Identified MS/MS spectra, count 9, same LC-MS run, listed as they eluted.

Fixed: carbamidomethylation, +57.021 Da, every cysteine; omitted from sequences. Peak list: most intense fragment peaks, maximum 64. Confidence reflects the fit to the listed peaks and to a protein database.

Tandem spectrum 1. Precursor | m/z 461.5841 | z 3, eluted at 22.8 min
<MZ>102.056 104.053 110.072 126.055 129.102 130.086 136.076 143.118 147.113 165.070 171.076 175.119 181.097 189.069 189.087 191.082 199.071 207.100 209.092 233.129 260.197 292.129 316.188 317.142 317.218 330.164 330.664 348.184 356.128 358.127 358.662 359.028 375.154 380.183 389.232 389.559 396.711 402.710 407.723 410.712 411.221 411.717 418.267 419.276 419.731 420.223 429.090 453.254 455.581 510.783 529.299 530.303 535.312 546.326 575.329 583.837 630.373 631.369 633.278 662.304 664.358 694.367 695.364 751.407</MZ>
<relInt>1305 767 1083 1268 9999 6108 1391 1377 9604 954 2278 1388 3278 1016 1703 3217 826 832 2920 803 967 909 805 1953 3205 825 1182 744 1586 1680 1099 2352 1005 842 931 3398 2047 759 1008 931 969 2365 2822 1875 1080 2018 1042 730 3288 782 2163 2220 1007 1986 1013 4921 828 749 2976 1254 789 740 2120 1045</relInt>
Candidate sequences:
#1 ESPLRKPENNAK: 90%
Elemental formula: C58H99N19O20; Mass error: -0.7 ppm; Bond coverage: 3 of 11; Protein match: CKLF-like MARVEL transmembrane domain-containing protein 6 (Cmtm6, Q9CZ69); Organism: Mus musculus
Assignments: 147.113 y1, 535.312 y9^2, 583.837 y10^2, 389.559 y10^3, 129.102 y1-H2O, 130.086 y1-NH3, 575.329 y10-NH3^2, 199.071 b2-H2O, 102.056 a1, 189.087 a2, 455.581 prec-H2O^3

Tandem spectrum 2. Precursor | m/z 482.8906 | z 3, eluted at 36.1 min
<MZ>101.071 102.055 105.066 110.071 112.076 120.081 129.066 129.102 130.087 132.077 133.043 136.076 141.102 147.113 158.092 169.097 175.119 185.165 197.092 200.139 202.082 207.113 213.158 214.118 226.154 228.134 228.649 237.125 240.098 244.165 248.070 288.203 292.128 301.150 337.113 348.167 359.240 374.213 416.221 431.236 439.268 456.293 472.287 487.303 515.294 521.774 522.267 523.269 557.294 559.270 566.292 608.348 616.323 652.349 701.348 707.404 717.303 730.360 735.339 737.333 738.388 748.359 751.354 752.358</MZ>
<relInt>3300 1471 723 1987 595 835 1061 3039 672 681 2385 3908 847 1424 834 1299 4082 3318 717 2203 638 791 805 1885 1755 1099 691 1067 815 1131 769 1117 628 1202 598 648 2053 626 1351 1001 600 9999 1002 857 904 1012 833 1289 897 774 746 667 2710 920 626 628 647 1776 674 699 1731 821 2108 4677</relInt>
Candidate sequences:
#1 VNSCQQNCPAIR: 99%
Elemental formula: C56H95N21O20S2; Mass error: -0.3 ppm; Bond coverage: 8 of 11
Assignments: 175.119 y1, 288.203 y2, 359.240 y3, 456.293 y4, 228.649 y4^2, 616.323 y5, 730.360 y6, 214.118 b2, 301.150 b3, 717.303 b6, 158.092 y1-NH3, 439.268 y4-NH3, 197.092 b2-NH3, 101.071 Imm-Q, 133.043 Imm-C(cam)

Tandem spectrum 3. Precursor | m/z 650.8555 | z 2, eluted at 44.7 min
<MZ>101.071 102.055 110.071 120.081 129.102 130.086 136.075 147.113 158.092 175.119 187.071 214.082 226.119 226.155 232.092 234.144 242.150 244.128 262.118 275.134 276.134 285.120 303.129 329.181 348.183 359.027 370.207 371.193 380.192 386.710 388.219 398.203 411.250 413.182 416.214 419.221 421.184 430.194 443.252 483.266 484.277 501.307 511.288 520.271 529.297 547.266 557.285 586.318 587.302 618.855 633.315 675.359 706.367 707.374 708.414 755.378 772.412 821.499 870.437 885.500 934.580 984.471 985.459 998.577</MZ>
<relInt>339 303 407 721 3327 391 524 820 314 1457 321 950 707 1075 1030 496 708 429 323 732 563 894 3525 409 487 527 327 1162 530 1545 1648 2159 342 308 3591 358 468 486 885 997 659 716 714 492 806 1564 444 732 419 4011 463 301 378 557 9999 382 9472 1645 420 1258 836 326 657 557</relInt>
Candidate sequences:
#1 SSGALLPKPQM[Oxidation]R: 99%
Elemental formula: C55H97N17O17S; Mass error: -0.4 ppm; Bond coverage: 7 of 11; Protein match: Cytochrome c oxidase subunit 6C (Cox6c, Q9CPQ1); Organism: Mus musculus
Assignments: 175.119 y1, 547.266 y4, 675.359 y5, 772.412 y6, 386.710 y6^2, 885.500 y7, 443.252 y7^2, 998.577 y8, 232.092 b3, 303.129 b4, 416.214 b5, 529.297 b6, 158.092 y1-NH3, 483.266 y4-CH4SO, 708.414 y6-CH4SO, 821.499 y7-CH4SO, 411.250 y7-CH4SO^2, 934.580 y8-CH4SO, 214.082 b3-H2O, 285.120 b4-H2O, 398.203 b5-H2O, 511.288 b6-H2O, 275.134 a4, 388.219 a5, 618.855 prec-CH4SO^2, 226.119 int(PQ), 226.155 int(PK), 242.150 int(GAL), 329.181 int(SGAL), 101.071 Imm-Q

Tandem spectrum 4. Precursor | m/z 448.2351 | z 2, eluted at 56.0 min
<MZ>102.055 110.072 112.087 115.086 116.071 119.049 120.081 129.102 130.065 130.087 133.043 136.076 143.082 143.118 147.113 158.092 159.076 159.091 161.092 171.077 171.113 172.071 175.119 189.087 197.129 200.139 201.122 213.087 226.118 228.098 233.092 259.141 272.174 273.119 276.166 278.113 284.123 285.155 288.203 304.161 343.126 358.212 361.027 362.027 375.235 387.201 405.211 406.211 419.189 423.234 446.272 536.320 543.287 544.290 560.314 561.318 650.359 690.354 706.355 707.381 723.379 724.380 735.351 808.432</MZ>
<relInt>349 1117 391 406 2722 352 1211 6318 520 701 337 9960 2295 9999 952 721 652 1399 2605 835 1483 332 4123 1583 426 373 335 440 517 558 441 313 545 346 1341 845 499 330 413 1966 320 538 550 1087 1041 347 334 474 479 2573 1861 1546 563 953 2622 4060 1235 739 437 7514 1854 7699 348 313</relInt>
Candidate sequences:
#1 STGNLFTR: 99%
Elemental formula: C38H62N12O13; Mass error: -0.3 ppm; Bond coverage: 7 of 7; Protein match: V-type proton ATPase subunit C 2 (Atp6v1c2, Q99L60); Organism: Mus musculus
Assignments: 175.119 y1, 276.166 y2, 423.234 y3, 536.320 y4, 650.359 y5, 707.381 y6, 808.432 y7, 189.087 b2, 158.092 y1-NH3, 259.141 y2-NH3, 406.211 y3-NH3, 690.354 y6-NH3, 171.077 b2-H2O, 228.098 b3-H2O, 343.126 b4-NH3, 161.092 a2, 273.119 int(TGN), 285.155 int(GNL), 112.087 Imm-R-NH3, 120.081 Imm-F

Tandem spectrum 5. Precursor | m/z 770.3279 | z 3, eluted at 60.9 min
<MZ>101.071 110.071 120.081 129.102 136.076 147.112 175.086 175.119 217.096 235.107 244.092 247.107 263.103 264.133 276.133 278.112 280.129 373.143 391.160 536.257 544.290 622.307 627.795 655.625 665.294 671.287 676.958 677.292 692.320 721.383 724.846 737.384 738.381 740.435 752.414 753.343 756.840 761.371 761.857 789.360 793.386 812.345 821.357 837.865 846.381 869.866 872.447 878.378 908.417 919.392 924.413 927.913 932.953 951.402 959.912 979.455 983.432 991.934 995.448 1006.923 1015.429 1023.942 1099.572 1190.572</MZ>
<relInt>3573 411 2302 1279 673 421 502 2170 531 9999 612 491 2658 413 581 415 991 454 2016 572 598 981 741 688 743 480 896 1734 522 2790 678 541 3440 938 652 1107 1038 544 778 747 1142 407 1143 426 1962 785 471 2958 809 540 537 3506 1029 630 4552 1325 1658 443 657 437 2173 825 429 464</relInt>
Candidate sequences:
#1 DFQYNEEEM[Oxidation]KADKEEMTR: 99%
Elemental formula: C95H145N25O38S2; Mass error: -0.2 ppm; Bond coverage: 13 of 17; Protein match: V-type proton ATPase subunit C 1 (Atp6v1c1, Q9Z1G3); Organism: Mus musculus
Assignments: 175.119 y1, 536.257 y4, 665.294 y5, 793.386 y6, 908.417 y7, 979.455 y8, 627.795 y10^2, 692.320 y11^2, 756.840 y12^2, 821.357 y13^2, 878.378 y14^2, 959.912 y15^2, 1023.942 y16^2, 263.103 b2, 391.160 b3, 789.360 y13-CH4SO^2, 812.345 y13-H2O^2, 846.381 y14-CH4SO^2, 869.866 y14-NH3^2, 927.913 y15-CH4SO^2, 951.402 y15-NH3^2, 1015.429 y16-NH3^2, 235.107 a2, 244.092 int(NE), 276.133 int(FQ), 278.112 int(YN), 101.071 Imm-Q, 120.081 Imm-F, 136.076 Imm-Y

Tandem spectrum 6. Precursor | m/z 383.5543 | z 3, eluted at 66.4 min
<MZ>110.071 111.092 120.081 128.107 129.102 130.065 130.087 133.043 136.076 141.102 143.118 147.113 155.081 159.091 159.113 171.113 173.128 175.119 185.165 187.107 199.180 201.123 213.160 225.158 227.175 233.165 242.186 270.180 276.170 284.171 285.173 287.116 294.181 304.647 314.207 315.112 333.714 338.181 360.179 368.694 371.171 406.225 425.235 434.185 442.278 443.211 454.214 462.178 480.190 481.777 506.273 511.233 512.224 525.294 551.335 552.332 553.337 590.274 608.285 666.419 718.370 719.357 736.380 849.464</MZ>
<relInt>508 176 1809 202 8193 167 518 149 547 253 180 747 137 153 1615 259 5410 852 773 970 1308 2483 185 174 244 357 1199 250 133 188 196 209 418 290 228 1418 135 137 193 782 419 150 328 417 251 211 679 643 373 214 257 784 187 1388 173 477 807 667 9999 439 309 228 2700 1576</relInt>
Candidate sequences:
#1 VSIIKPGCFK: 99%
Elemental formula: C53H89N13O13S; Mass error: -1.1 ppm; Bond coverage: 9 of 9; Protein match: 11-beta-hydroxysteroid dehydrogenase type 2 (Hsd11b2, P51661); Organism: Mus musculus
Assignments: 147.113 y1, 294.181 y2, 454.214 y3, 511.233 y4, 608.285 y5, 304.647 y5^2, 736.380 y6, 368.694 y6^2, 849.464 y7, 425.235 y7^2, 481.777 y8^2, 525.294 y9^2, 187.107 b2, 129.102 y1-H2O, 130.087 y1-NH3, 276.170 y2-H2O, 719.357 y6-NH3, 360.179 y6-NH3^2, 159.113 a2, 155.081 int(PG), 173.128 int(SI-CO), 199.180 int(II-CO), 201.123 int(SI), 227.175 int(II), 242.186 int(IK), 314.207 int(SII), 315.112 int(PGC), 462.178 int(PGCF), 120.081 Imm-F, 133.043 Imm-C(cam)

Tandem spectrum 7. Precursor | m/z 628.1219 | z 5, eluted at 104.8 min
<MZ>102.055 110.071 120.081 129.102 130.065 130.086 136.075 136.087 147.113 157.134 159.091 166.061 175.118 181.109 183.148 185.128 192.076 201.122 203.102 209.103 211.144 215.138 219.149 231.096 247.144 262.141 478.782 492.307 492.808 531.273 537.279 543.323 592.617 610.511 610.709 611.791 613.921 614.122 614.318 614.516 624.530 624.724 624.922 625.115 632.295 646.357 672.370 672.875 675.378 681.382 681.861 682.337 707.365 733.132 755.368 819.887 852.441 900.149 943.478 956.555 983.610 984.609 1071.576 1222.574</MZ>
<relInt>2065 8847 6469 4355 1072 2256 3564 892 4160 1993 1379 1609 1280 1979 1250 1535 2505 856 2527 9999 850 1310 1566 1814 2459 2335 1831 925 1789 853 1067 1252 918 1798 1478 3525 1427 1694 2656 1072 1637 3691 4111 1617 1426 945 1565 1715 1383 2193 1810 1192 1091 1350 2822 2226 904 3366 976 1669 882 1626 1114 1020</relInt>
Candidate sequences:
#1 AHTEGSTVVRPLLHEFVSDRETWNIDK: 90%
Elemental formula: C138H214N40O44; Mass error: -0.2 ppm; Bond coverage: 9 of 26; Protein match: Sucrase-isomaltase, intestinal (Mgam, A0A571BF69); Organism: Mus musculus
Assignments: 147.113 y1, 262.141 y2, 531.273 y8^2, 632.295 y10^2, 755.368 y12^2, 819.887 y13^2, 592.617 y14^3, 900.149 y23^3, 209.103 b2, 681.382 b13^2, 129.102 y1-H2O, 130.086 y1-NH3, 672.370 b13-H2O^2, 672.875 b13-NH3^2, 181.109 a2, 624.530 prec-H2O^5, 624.724 prec-NH3^5, 183.148 int(PL-CO), 201.122 int(TV), 203.102 int(TE-CO), 211.144 int(PL), 219.149 int(FV-CO), 231.096 int(TE), 247.144 int(FV), 102.055 Imm-E, 110.071 Imm-H, 120.081 Imm-F, 159.091 Imm-W, 624.922 prec-NH3^5 13C

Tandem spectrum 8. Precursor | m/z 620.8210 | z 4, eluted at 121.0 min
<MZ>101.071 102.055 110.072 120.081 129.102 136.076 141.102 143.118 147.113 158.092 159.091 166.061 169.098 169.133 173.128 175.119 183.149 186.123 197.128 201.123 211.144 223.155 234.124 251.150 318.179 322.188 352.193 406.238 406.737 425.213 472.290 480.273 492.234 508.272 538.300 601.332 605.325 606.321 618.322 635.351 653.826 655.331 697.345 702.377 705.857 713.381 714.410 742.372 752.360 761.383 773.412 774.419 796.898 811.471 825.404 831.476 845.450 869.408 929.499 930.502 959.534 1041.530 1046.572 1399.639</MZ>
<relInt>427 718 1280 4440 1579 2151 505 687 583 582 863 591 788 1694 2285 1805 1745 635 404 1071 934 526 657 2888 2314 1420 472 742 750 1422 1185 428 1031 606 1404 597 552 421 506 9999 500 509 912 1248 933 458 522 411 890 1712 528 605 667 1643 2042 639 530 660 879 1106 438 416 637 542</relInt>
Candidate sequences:
#1 LHAWFSWLHQSQAGPVPLSYR: 99%
Elemental formula: C118H166N32O28; Mass error: -0.0 ppm; Bond coverage: 15 of 20; Protein match: Mannosyl-oligosaccharide glucosidase (Mogs, Q80UM7); Organism: Mus musculus
Assignments: 175.119 y1, 425.213 y3, 538.300 y4, 635.351 y5, 318.179 y5^2, 831.476 y7, 959.534 y9, 480.273 y9^2, 251.150 b2, 322.188 b3, 508.272 b4, 655.331 b5, 742.372 b6, 1041.530 b8, 653.826 b10^2, 697.345 b11^2, 761.383 b12^2, 796.898 b13^2, 825.404 b14^2, 158.092 y1-NH3, 618.322 y5-NH3, 752.360 b12-H2O^2, 223.155 a2, 169.133 int(PV-CO), 173.128 int(LS-CO), 183.149 int(PL-CO), 197.128 int(PV), 201.123 int(LS), 211.144 int(PL), 101.071 Imm-Q, 110.072 Imm-H, 120.081 Imm-F, 136.076 Imm-Y, 159.091 Imm-W

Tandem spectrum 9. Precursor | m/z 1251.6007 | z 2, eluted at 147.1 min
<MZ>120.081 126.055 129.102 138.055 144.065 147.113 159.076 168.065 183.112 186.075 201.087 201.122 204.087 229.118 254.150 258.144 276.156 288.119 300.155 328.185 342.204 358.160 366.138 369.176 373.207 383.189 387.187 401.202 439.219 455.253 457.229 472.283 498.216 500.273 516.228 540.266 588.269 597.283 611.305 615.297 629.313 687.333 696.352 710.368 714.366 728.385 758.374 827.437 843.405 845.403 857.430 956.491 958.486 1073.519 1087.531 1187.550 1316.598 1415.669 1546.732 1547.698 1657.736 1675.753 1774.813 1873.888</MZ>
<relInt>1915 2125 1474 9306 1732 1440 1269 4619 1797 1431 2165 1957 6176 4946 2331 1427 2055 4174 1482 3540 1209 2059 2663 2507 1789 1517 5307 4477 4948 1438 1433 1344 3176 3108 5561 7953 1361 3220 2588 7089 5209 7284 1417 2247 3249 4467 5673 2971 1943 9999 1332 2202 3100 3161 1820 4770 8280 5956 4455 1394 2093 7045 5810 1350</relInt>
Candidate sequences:
#1 ISAEVEVVEMVENDISAFTYEK: 99%
Elemental formula: C110H172N24O40S; Mass error: -0.6 ppm; Bond coverage: 19 of 21; Protein match: Solute carrier family 12 member 7 (Slc12a7, Q9WVL3); Organism: Mus musculus
Assignments: 147.113 y1, 276.156 y2, 439.219 y3, 540.266 y4, 687.333 y5, 758.374 y6, 845.403 y7, 958.486 y8, 1073.519 y9, 1187.550 y10, 1316.598 y11, 1415.669 y12, 1675.753 y14, 1774.813 y15, 1873.888 y16, 201.122 b2, 401.202 b4, 500.273 b5, 629.313 b6, 728.385 b7, 956.491 b9, 1087.531 b10, 129.102 y1-H2O, 258.144 y2-H2O, 1657.736 y14-H2O, 183.112 b2-H2O, 254.150 b3-H2O, 383.189 b4-H2O, 611.305 b6-H2O, 710.368 b7-H2O, 373.207 a4, 159.076 int(SA), 201.087 int(AE), 229.118 int(EV), 288.119 int(SAE), 300.155 int(AEV), 328.185 int(VEV), 358.160 int(EVE), 387.187 int(SAEV), 457.229 int(EVEV), 120.081 Imm-F

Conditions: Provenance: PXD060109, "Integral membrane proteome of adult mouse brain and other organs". Species sampled: Mus musculus. Conditions of this sample: genotype: wild type; material: kidney; extract: integral membrane fraction (carbonate-extracted); time: adult. Protein digestion was performed with trypsin.